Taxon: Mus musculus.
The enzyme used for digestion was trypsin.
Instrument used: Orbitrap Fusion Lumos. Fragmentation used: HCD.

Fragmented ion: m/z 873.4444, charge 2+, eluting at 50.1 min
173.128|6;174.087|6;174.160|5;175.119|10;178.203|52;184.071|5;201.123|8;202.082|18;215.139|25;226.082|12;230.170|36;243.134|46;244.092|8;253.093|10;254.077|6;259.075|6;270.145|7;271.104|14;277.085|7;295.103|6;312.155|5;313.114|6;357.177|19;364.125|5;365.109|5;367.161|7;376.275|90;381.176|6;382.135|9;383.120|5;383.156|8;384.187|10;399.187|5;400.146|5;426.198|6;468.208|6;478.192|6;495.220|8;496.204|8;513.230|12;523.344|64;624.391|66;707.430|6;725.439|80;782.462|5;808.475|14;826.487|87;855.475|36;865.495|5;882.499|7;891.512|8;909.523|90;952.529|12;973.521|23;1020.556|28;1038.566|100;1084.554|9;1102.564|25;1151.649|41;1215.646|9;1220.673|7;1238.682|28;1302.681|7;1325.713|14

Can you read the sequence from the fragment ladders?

Precursor (2+) at m/z 873.4444: neutral mass 1744.874 Da.

y ions, from the C-terminus, starting at water plus a proton (19.018):
y1 376.275: +357.257 = K(+229.16)
y2 523.344: +147.069 = F
y3 624.391: +101.047 = T
y4 725.439: +101.048 = T
y5 826.487: +101.048 = T
y6 973.521: +147.034 = M(+15.99)
y7 1102.564: +129.043 = E
y8 1215.646: +113.082 = L/I
y9 1302.681: +87.035 = S
The last y ion falls 443.20 short of MH+, which corresponds to a gap, not read here

b ions in order from the N-terminus, measured from a proton (1.007):
b2 243.134: +242.127 = a gap that may be E + L/I (this step gives no order)
b3 357.177: +114.043 = N

Joining the ladders at b 357.177 and y 1302.681: 87.03 = S

Together the steps give {242.127}NSSLEM[Oxidation]TTTFK[TMT6plex], with each open stretch written as its mass. Mass does not tell L from I, so L stands for either.

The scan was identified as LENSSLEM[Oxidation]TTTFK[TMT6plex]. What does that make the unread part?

242.127 = LE (calculated 242.127)
The peptide's calculated mass is 1744.876 Da.

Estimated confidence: 99%
Assignments: 376.275 y1, 523.344 y2, 624.391 y3, 725.439 y4, 826.487 y5, 973.521 y6, 1102.564 y7, 1215.646 y8, 1302.681 y9, 243.134 b2, 357.177 b3, 707.430 y4-H2O, 808.475 y5-H2O, 909.523 y6-CH4SO, 1038.566 y7-CH4SO, 1084.554 y7-H2O, 1151.649 y8-CH4SO, 1238.682 y9-CH4SO, 1325.713 y10-CH4SO, 426.198 b4-H2O, 513.230 b5-H2O, 215.139 a2, 173.128 SL-CO internal, 174.087 NS-CO internal, 184.071 NS-H2O internal, 201.123 SL internal, 202.082 NS internal, 226.082 EN-H2O internal, 244.092 EN internal, 259.075 EM[Oxidation]-H2O internal, 277.085 EM[Oxidation] internal, 230.170 tag ion